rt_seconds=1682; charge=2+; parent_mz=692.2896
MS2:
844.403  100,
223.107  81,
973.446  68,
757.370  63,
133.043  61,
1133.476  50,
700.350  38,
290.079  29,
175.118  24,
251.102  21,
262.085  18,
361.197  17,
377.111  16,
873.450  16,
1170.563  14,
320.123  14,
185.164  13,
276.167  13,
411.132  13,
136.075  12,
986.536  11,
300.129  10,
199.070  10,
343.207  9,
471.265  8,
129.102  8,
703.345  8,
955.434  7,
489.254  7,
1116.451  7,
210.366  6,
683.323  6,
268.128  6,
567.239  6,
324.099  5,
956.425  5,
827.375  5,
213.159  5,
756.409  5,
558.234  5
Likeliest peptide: SYC[Carbamidomethyl]ESGPNQWR
Reliability: 0.99
Cleavages seen: 8 of 10
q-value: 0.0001
From protein: Myoferlin-like isoform X1 (LOC116291256, A0A6P8HCV5)
Annotation: y1+ (175.118), y2+ (361.197), y3+ (489.254), y5+ (700.350), y6+ (757.370), y7+ (844.403), y8+ (973.446), y9+ (1133.476), y9++ (567.239), b2+ (251.102), b3+ (411.132), y5-NH3+ (683.323), y7-NH3+ (827.375), y8-H2O+ (955.434), y8-NH3+ (956.425), y9-NH3+ (1116.451), y9-H2O++ (558.234), a2+ (223.107), internal-C[Carbamidomethyl]E-CO (262.085), internal-C[Carbamidomethyl]E (290.079), internal-YC[Carbamidomethyl] (324.099), internal-C[Carbamidomethyl]ES (377.111), immonium C(cam) (133.043), immonium Y (136.075)

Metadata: Sample organism: Actinia fragacea. The enzyme used for digestion was trypsin. Measured on Q Exactive HF.